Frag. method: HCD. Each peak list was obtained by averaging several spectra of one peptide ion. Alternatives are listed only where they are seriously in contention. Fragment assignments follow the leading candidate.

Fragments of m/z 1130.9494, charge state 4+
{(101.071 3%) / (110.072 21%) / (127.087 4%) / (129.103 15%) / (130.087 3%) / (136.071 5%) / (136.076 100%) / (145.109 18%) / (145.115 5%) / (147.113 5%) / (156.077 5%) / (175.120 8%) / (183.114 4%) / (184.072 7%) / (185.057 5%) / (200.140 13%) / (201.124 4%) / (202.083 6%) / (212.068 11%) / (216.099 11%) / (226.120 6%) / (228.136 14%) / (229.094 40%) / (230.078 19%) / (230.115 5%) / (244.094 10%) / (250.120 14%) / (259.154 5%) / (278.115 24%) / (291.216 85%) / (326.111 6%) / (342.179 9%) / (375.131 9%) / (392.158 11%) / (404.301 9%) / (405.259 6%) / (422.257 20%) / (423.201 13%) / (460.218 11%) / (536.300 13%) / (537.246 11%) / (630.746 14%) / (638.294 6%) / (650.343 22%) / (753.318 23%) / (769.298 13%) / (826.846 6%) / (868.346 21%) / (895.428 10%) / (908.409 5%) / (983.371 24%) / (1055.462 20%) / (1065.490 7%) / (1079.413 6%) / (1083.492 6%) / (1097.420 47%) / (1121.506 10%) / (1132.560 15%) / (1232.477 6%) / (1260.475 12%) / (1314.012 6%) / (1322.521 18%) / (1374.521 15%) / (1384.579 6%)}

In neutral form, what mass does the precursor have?
By the relation M = (m/z − 1.00728) × 4, M is 4519.768 Da.

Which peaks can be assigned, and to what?
- y1, 291.216
- y2, 422.257
- y3, 536.300
- y4, 650.343
- y6, 895.428
- y7, 1055.462
- y10, 1384.579
- y12^2+, 826.846
- b2, 423.201
- b3, 537.246
- b4, 638.294
- b5, 753.318
- b6, 868.346
- b7, 983.371
- b8, 1097.420
- b9, 1260.475
- b10, 1374.521
- b8-H2O, 1079.413
- a9, 1232.477
- SN-H2O internal, 184.072
- NI-CO internal, 200.140
- SN internal, 202.083
- NT internal, 216.099
- NI internal, 228.136
- NN internal, 229.094
- DN internal, 230.078
- NY-CO internal, 250.120
- NY internal, 278.115
- NNI internal, 342.179
- DVC(+57.02) internal, 375.131
- NYN internal, 392.158
- immonium H, 110.072
- immonium Y, 136.076
- tag ion, 145.109

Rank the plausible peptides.
  (+144.10)-YDNTDDDNYNYNNINNTSNDESEHMDDVC(+57.02)NMNNMK(+144.10) (0.99)

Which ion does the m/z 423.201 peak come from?
Assignment for m/z 423.201: b2, i.e. the first 2 residues (YD), charge 1+.

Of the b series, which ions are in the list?
b2, b3, b4, b5, b6, b7, b8, b9 and b10.